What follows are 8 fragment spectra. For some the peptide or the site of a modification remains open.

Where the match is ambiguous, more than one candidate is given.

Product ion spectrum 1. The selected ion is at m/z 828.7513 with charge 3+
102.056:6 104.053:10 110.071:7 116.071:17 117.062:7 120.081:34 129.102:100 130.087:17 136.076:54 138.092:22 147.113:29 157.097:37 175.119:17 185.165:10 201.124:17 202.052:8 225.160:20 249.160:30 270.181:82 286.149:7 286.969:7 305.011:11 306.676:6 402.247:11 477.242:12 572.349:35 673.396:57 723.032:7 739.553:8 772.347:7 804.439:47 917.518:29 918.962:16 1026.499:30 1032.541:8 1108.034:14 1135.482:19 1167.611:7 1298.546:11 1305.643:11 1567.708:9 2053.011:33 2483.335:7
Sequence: GVIYSE(me)FIDREEDIMTGIVQR [long shot] / GVIYSEFIDRE(me)EDIMTGIVQR [long shot] / GVIYSEFIDREE(me)DIMTGIVQR [long shot] / GVIYSEFIDR(me)EEDIMTGIVQR [long shot]
These differ only in where the modification sits.
Fragment assignments (first sequence): 102.056 = E immonium | 104.053 = M immonium | 120.081 = F immonium | 129.102 = a2 | 136.076 = Y immonium | 157.097 = b2 | 175.119 = y1 | 270.181 = b3 | 286.149 = y2-NH3 | 402.247 = y3 | 572.349 = y5 | 673.396 = y6 | 804.439 = y7 | 917.518 = y8 | 1026.499 = y17²⁺ | 1032.541 = y9 | 1108.034 = y18²⁺ | 1305.643 = b11-H2O | 1567.708 = b13

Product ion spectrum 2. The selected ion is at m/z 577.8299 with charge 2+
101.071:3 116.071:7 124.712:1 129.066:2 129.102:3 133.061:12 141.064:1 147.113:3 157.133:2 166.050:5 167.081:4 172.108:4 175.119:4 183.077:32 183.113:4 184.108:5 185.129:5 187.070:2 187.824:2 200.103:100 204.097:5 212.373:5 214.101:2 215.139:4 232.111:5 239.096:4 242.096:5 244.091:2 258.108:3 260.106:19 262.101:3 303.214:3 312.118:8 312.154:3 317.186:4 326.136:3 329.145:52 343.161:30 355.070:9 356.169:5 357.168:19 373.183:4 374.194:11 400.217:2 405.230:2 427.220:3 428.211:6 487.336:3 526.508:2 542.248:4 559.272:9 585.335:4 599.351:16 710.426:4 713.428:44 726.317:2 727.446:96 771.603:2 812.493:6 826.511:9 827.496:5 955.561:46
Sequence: AQEVPE(me)AIRK [very likely]
Fragment assignments: 101.071 = Q immonium | 129.102 = y1-H2O | 147.113 = y1 | 157.133 = int. AI-CO | 172.108 = a2 | 183.077 = b2-NH3 | 185.129 = int. AI | 200.103 = b2 | 258.108 = int. QE | 303.214 = y2 | 312.118 = b3-NH3 | 312.154 = int. PE(me)A | 329.145 = b3 | 400.217 = a4 | 428.211 = b4 | 487.336 = y4 | 710.426 = y6-NH3 | 727.446 = y6 | 826.511 = y7 | 955.561 = y8

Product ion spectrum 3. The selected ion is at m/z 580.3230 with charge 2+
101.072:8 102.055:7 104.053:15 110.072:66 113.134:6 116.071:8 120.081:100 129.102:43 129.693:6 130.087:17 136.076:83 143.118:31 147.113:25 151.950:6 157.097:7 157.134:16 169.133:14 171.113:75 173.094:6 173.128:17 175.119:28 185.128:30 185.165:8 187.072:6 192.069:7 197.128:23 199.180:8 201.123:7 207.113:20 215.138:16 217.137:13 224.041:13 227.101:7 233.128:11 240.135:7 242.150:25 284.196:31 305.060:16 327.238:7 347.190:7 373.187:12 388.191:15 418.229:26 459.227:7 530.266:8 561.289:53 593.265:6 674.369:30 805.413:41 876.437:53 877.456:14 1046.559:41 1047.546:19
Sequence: IGLAMIE(me)AAEK [very likely]
Fragment assignments: 102.055 = E immonium | 104.053 = M immonium | 129.102 = y1-H2O | 130.087 = y1-NH3 | 143.118 = a2 | 147.113 = y1 | 171.113 = b2 | 242.150 = int. GLA | 284.196 = b3 | 347.190 = y3 | 373.187 = int. GLAM | 388.191 = int. MIE(me) | 418.229 = y4 | 459.227 = int. AMIE(me) | 561.289 = y5 | 674.369 = y6 | 805.413 = y7 | 876.437 = y8 | 1046.559 = y10

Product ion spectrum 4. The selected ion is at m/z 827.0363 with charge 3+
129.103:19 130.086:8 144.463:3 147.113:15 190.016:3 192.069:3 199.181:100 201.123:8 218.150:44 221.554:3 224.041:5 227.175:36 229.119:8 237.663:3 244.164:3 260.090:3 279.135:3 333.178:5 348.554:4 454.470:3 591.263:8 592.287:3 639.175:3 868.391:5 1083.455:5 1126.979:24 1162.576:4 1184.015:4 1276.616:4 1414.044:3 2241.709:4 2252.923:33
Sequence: ILSGDEEEIEMRDLE(me)DEEDAK [long shot] / ILSGDEEE(me)IEMRDLEDEEDAK [long shot] / ILSGDEEEIE(me)MRDLEDEEDAK [long shot] / ILSGDEEEIEMR(me)DLEDEEDAK [long shot]
These differ only in where the modification sits.
Fragment assignments (first sequence): 129.103 = y1-H2O | 130.086 = y1-NH3 | 147.113 = y1 | 199.181 = a2 | 201.123 = y2-NH3 | 218.150 = y2 | 227.175 = b2 | 229.119 = int. DL | 260.090 = int. SGD | 333.178 = y3 | 591.263 = y5 | 868.391 = y14²⁺ | 1083.455 = y18²⁺ | 1126.979 = y19²⁺ | 2252.923 = y19

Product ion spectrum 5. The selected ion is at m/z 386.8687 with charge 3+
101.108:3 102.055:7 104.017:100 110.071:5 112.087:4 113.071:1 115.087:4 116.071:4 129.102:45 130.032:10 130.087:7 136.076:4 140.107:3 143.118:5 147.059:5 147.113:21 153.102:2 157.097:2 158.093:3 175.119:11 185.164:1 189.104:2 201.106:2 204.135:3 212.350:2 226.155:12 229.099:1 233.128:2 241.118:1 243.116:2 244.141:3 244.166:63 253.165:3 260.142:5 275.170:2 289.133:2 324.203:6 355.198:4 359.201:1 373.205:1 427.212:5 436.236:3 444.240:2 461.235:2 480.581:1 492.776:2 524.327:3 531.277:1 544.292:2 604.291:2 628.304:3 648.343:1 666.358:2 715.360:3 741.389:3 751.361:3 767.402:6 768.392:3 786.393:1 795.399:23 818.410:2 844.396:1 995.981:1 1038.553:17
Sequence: C[+71.0371]LRPSGTEPK [very likely]
Fragment assignments: 101.108 = K immonium | 102.055 = E immonium | 112.087 = R-NH3 immonium | 129.102 = y1-H2O | 130.087 = y1-NH3 | 147.059 = a1 | 147.113 = y1 | 226.155 = y2-H2O | 244.166 = y2 | 260.142 = a2 | 355.198 = y3-H2O | 373.205 = y3 | 427.212 = b3-NH3 | 436.236 = y8²⁺ | 444.240 = b3 | 492.776 = y9²⁺ | 531.277 = y5 | 715.360 = y7 | 786.393 = b7

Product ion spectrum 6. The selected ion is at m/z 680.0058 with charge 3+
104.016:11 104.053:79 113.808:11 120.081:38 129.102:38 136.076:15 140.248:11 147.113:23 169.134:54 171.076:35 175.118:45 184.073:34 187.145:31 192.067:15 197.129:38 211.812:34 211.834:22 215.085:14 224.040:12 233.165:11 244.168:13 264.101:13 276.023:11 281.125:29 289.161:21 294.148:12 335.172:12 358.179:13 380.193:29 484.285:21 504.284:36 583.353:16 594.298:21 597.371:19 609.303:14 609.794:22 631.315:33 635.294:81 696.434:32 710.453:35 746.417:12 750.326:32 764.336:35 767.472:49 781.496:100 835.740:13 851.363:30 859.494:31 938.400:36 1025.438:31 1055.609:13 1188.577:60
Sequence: VR(me)DVILAMTSSTDSQMNR [toss-up] / VRD(me)VILAMTSSTDSQMNR [toss-up]
These differ only in where the modification sits.
Fragment assignments (first sequence): 104.053 = M immonium | 175.118 = y1 | 289.161 = y2 | 484.285 = b4 | 597.371 = b5 | 635.294 = y5 | 710.453 = b6 | 750.326 = y6 | 781.496 = b7 | 851.363 = y7 | 938.400 = y8 | 1025.438 = y9

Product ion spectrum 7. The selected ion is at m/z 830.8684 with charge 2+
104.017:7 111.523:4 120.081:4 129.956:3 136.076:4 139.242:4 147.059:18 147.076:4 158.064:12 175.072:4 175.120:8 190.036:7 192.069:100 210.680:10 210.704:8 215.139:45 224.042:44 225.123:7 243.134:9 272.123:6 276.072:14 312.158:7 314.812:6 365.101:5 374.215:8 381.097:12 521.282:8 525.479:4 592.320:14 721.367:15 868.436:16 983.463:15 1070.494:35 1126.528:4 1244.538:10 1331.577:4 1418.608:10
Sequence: EISSC[+71.0371]SN[+0.9840]FEAFQAR [very likely]
Fragment assignments: 120.081 = F immonium | 147.076 = int. SS-CO | 175.072 = int. SS | 175.120 = y1 | 215.139 = a2 | 225.123 = b2-H2O | 243.134 = b2 | 312.158 = b3-H2O | 374.215 = y3 | 521.282 = y4 | 592.320 = y5 | 721.367 = y6 | 868.436 = y7 | 983.463 = y8 | 1070.494 = y9 | 1244.538 = y10 | 1331.577 = y11 | 1418.608 = y12

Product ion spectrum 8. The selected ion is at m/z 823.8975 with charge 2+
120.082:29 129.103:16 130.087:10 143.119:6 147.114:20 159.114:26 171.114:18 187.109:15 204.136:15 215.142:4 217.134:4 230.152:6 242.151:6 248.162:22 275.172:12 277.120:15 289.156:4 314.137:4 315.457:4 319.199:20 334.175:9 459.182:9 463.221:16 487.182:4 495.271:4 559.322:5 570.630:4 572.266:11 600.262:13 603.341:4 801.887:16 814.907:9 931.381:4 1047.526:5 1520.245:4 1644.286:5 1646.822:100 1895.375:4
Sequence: SVFEISDEINGLATK with an aluminium ion in place of three protons (+23.958 Da) (unlocalised) [very likely]
Fragment assignments: 120.082 = F immonium | 129.103 = y1-H2O | 130.087 = y1-NH3 | 143.119 = int. GL-CO | 147.114 = y1 | 159.114 = a2 | 171.114 = int. GL | 187.109 = b2 | 230.152 = y2-H2O | 242.151 = int. GLA | 248.162 = y2 | 319.199 = y3 | 334.175 = b3 | 459.182 = a4 | 487.182 = b4 | 572.266 = a5 | 600.262 = b5 | 603.341 = y6 | 814.907 = precursor-H2O²⁺ | 931.381 = b8 | 1047.526 = y10

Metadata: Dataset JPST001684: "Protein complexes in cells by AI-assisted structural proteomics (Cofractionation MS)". Sample source (organism): Bacillus subtilis subsp. subtilis str. 168. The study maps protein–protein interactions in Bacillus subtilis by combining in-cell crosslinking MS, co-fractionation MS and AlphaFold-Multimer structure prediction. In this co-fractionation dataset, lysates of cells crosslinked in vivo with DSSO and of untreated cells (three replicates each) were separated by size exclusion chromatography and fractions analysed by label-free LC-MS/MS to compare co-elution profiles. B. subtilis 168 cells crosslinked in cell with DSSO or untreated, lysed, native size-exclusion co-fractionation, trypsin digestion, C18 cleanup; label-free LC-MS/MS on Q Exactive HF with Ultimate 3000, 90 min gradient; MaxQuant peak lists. Enzymatic digestion was performed using trypsin.